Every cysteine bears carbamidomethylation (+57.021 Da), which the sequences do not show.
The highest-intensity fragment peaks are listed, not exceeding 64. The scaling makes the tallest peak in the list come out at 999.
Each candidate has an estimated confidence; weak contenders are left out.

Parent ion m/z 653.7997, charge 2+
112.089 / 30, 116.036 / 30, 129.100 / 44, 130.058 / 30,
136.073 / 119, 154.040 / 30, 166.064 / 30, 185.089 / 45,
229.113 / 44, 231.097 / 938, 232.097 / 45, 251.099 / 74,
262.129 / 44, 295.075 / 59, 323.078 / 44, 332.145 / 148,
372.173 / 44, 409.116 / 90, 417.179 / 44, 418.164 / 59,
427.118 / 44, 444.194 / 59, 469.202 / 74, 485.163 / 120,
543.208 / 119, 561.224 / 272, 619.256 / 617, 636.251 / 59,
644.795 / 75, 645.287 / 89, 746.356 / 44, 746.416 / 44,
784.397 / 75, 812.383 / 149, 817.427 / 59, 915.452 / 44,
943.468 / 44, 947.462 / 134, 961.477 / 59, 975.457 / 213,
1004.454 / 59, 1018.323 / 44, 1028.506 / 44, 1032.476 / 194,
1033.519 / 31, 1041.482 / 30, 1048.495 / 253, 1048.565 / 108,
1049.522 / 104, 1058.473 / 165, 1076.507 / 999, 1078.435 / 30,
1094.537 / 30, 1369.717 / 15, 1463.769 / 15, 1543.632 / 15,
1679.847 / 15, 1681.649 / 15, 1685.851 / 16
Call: DYRLTYYTPD
Est. probability: 0.60
Observed mass: 1305.585 Da
Fragment matches: b8 1076.507, y2 231.097, b7 975.457, y3 332.145, a7 947.462, imm(Y) 136.073, prec-NH3^2 645.287, prec-H2O^2 644.795, y8 1028.506, y1-H2O 116.036

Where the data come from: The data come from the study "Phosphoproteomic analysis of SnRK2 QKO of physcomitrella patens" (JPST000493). Experimental condition: organism: Physcomitrella patens. The enzyme used for digestion was trypsin. The mass spectrometer was TripleTOF 5600.